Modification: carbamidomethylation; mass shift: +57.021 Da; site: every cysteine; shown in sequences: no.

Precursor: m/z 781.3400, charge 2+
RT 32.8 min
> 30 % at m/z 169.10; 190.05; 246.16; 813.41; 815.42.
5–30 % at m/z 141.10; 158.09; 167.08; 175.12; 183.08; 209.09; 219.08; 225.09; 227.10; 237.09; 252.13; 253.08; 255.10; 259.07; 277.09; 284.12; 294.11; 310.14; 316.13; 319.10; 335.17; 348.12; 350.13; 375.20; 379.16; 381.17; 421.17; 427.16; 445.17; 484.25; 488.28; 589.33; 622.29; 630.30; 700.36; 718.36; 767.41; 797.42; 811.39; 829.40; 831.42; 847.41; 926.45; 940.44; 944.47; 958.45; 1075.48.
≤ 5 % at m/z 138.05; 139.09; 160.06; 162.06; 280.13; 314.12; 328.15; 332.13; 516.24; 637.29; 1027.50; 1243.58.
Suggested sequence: [Acetyl]-M[Oxidation]EPAMEPETLEAR
P(correct): 90%
Next best: none
PTMs: acetylation on the N-terminus and oxidation on M1; Chemical formula: C64H104N16O25S2; Precursor error: -9.3 ppm; Matched intensity: 57%; Bonds covered: 10 of 12; From protein: ADP-ribosylation factor-binding protein GGA1 (GGA1, Q9UJY5); Organism: Homo sapiens; Precursor neutral mass: 1560.665 Da; Residues the ladder does not order: P3-M5
Interpreted peaks: internal PA-CO 141.10, y1-NH3+ 158.09, a1+ 162.06, internal PA 169.10, y1+ 175.12, b1+ 190.05, internal EP-H2O 209.09, internal EP 227.10, y2+ 246.16, b2-CH4SO+ 255.10, internal PET-H2O 310.14, internal AME-H2O 314.12, b2+ 319.10, internal PET 328.15, internal AME 332.13, y3+ 375.20, y4+ 488.28, y5+ 589.33, y11++ 622.29, y6-H2O+ 700.36, y6+ 718.36, y7-H2O+ 797.42, y7+ 815.42, y8-H2O+ 926.45, y8+ 944.47, y11+ 1243.58

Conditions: Sample from Homo sapiens. The protease used was trypsin. Fragmentation type: HCD.